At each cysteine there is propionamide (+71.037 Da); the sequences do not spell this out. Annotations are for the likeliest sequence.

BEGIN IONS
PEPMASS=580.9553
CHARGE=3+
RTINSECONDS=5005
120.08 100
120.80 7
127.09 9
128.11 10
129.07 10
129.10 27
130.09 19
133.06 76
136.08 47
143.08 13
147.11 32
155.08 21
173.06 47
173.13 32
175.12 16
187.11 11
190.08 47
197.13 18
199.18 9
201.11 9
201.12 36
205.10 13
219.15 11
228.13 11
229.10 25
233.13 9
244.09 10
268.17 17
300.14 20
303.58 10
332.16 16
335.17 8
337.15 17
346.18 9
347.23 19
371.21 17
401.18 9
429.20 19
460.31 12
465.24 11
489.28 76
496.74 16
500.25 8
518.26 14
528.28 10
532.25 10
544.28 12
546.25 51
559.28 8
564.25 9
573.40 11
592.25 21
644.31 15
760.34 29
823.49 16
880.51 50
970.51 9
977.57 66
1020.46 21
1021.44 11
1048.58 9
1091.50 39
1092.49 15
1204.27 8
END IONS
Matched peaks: 133.06 -> y1 | 190.08 -> y2 | 337.15 -> y3 | 205.10 -> b2 | 592.25 -> b5 | 760.34 -> b7 | 429.20 -> b8^2 | 1020.46 -> b9 | 1091.50 -> b10 | 546.25 -> b10^2 | 173.06 -> y2-NH3 | 644.31 -> b12-H2O^2 | 564.25 -> a5 | 332.16 -> YPA internal | 500.25 -> PAPYA internal | 120.08 -> imm F | 136.08 -> imm Y
Candidate sequences:
  FGSHYPAPYAITVFGN (confidence 0.90)
PTMs: none
Theoretical neutral mass: 1739.8308 Da
Bonds covered: 9 of 15
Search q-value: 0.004
Protein's organism: Bos taurus
Neutral mass: 1739.844 Da

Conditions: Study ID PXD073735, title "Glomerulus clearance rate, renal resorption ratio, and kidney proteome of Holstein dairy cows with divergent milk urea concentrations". The origin of the sample is Bos taurus. Experimental condition: strain: German Holstein; material: kidney cortex and medulla; medium: total mixed ration, 15% crude protein. The proteins underwent trypsin digestion. These spectra were measured on Q Exactive HF.